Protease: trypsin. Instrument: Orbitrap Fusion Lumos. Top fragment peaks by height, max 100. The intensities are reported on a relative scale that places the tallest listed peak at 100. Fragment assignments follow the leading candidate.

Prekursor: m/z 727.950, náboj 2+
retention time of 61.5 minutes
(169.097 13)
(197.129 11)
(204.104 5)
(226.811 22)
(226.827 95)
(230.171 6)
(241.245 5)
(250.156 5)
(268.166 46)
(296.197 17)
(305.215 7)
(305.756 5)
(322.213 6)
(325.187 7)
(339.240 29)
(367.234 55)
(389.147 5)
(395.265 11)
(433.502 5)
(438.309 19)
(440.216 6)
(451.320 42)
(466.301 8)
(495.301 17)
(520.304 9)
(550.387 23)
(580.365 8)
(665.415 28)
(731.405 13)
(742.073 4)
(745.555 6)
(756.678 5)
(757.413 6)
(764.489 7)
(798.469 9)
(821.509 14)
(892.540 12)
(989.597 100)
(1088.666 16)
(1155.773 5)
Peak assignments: y1+ +K(+304.21) 451.320; y2+ +V 550.387; y3+ +D 665.415; y4+ +V 764.489; y5+ +G 821.509; y6+ +A 892.540; y7+ +P 989.597; y7++ 495.301; y8+ +V 1088.666; b2+ +AP 169.097; b3+ +V 268.166; b4+ +V 367.234; b5+ +V 466.301; b3-H2O+ 250.156; a4+ 339.240; a5+ 438.309; internal PV 197.129; internal PVV 296.197; internal VPAG 325.187; internal PVVV 395.265; internal PAGVD 440.216; intact tag 305.215
Putative IDs:
* APVVVPAGVDVK(+304.21) (0.99)
Chemical formula: C61[13C]7H116N14[15N]2O18